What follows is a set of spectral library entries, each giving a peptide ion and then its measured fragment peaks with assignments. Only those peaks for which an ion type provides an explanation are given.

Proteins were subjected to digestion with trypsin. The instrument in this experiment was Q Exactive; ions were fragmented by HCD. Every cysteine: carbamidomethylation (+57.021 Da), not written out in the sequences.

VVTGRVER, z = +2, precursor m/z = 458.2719
<peaks>
1) 72.082;92% <imm. V>
2) 74.061;2% <imm. T>
3) 84.045;2% <imm. E-H2O>
4) 112.088;12% <imm. R-NH3>
5) 129.112;2% <imm. R>
6) 158.093;2% <y1-NH3>
7) 171.150;100% <a2>
8) 173.128;2% <VT-CO internal>
9) 175.119;72% <y1>
10) 199.144;35% <b2>
11) 201.124;5% <VT internal>
12) 287.136;2% <y2-NH3>
13) 304.162;7% <y2>
14) 308.680;6% <y5^2>
15) 350.692;5% <y6-NH3^2>
16) 359.203;14% <y6^2>
17) 400.222;2% <y7-NH3^2>
18) 403.231;6% <y3>
19) 408.739;14% <y7^2>
20) 449.266;14% <p-H2O^2>
21) 513.315;6% <b5>
22) 599.326;14% <y5-NH3>
23) 700.375;53% <y6-NH3>
24) 713.430;10% <a7>
25) 717.399;13% <y6>
26) 741.423;18% <b7>
27) 799.446;12% <y7-NH3>
</peaks>
Assignment confidence: 99%

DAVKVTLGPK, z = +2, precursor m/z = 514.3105
<peaks>
1) 72.081;67% <imm. V>
2) 74.061;19% <imm. T>
3) 84.081;37% <imm. K-NH3>
4) 86.097;14% <imm. L/I>
5) 88.040;8% <a1>
6) 129.102;100% <y1-H2O>
7) 147.112;8% <y1>
8) 159.076;39% <a2>
9) 187.071;58% <b2>
10) 226.155;4% <y2-H2O>
11) 228.171;10% <VK internal>
12) 244.166;19% <y2>
13) 286.141;4% <b3>
14) 301.187;31% <y3>
15) 363.232;11% <y7-NH3^2>
16) 371.742;26% <y7^2>
17) 414.273;8% <y4>
18) 421.278;23% <y8^2>
19) 456.796;15% <y9^2>
20) 505.801;12% <p-NH3^2>
21) 614.389;84% <y6>
22) 742.481;73% <y7>
23) 841.555;13% <y8>
</peaks>
Assignment confidence: 99%

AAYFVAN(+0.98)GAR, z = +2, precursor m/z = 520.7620
<peaks>
1) 72.082;6% <imm. V>
2) 115.087;10% <a2>
3) 120.081;12% <imm. F>
4) 136.076;100% <imm. Y>
5) 143.082;6% <b2>
6) 175.120;10% <y1>
7) 219.150;5% <FV-CO internal>
8) 235.109;2% <AY internal>
9) 245.127;1% <y5^2>
10) 247.145;1% <FV internal>
11) 283.145;20% <YF-CO internal>
12) 286.151;1% <y3-NH3>
13) 303.178;31% <y3>
14) 306.145;18% <b3>
15) 311.140;9% <YF internal>
16) 382.177;1% <AYF internal>
17) 401.182;2% <y4-NH3>
18) 418.204;18% <y4>
19) 425.219;4% <a4>
20) 453.212;1% <b4>
21) 472.211;2% <y5-NH3>
22) 489.243;45% <y5>
23) 588.312;34% <y6>
24) 735.379;25% <y7>
25) 898.437;4% <y8>
</peaks>
Assignment confidence: 99%